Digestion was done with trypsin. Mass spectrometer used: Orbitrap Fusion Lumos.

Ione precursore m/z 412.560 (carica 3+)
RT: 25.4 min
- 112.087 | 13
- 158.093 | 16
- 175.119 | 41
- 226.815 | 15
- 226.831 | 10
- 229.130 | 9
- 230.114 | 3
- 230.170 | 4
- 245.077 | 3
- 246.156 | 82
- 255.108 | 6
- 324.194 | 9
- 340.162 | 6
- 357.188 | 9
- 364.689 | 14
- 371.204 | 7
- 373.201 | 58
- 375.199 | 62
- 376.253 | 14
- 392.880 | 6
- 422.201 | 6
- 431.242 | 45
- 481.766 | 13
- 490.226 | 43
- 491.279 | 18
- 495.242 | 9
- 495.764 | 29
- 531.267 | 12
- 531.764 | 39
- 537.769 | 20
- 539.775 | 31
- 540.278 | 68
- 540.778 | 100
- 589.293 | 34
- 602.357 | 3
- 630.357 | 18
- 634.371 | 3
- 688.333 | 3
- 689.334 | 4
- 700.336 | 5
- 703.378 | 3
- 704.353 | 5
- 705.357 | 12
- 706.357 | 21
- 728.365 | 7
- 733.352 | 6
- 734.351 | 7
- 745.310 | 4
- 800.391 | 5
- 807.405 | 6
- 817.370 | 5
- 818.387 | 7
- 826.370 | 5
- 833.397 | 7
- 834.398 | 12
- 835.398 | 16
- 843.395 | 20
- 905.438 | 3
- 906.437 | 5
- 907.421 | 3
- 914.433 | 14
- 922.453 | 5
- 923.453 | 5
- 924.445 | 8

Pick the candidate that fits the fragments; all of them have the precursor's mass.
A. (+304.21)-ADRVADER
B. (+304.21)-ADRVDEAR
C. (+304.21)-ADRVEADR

It is B, (+304.21)-ADRVDEAR.

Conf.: secure
Fragment annotation:
112.087 → Imm-R-NH3
158.093 → y1-NH3
175.119 → y1
229.130 → y2-NH3
245.077 → DE internal
246.156 → y2
324.194 → b3^2
357.188 → y3-H2O
364.689 → y6-NH3^2
371.204 → DRV internal
373.201 → y6^2
375.199 → y3
376.253 → b1
422.201 → y7-NH3^2
431.242 → b5^2
490.226 → y4
491.279 → b2
495.764 → b6^2
589.293 → y5
630.357 → b3-NH3
728.365 → y6-NH3
843.395 → y7-NH3